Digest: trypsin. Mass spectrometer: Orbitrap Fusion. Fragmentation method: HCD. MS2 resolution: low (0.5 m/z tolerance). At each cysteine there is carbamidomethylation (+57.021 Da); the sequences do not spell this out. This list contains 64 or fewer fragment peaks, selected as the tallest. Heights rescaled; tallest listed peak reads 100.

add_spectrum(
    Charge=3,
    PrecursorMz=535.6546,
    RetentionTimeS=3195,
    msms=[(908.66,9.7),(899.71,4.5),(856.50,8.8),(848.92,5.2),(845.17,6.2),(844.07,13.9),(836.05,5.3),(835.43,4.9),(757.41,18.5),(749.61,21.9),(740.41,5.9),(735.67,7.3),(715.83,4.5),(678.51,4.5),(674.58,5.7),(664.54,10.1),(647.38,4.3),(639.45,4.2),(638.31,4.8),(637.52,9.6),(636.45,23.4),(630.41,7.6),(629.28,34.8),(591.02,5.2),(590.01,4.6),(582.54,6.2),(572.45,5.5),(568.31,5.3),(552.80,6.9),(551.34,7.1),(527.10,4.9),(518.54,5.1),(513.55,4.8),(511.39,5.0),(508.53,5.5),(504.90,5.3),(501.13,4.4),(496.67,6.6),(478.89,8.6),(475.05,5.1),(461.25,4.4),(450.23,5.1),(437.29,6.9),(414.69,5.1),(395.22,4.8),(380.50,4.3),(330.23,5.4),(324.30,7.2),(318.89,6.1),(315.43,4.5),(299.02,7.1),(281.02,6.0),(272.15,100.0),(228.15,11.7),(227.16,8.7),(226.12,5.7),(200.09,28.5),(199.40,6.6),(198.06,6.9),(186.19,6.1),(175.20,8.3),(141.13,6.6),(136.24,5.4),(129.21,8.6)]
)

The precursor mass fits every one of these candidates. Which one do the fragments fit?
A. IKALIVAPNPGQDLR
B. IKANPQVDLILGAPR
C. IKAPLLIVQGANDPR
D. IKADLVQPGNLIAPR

The answer is C, IKAPLLIVQGANDPR. Matches among the b and y ions: 5 for A, 6 for B, 15 for C and 6 for D.

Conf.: confident, 99%
Ions assigned: 272.15 = y2, 629.28 = y6, 636.45 = b6, 749.61 = b7, 757.41 = y7, 637.52 = b6 iso1, 856.50 = y8, 175.20 = y1, 630.41 = y6 iso1, 572.45 = y5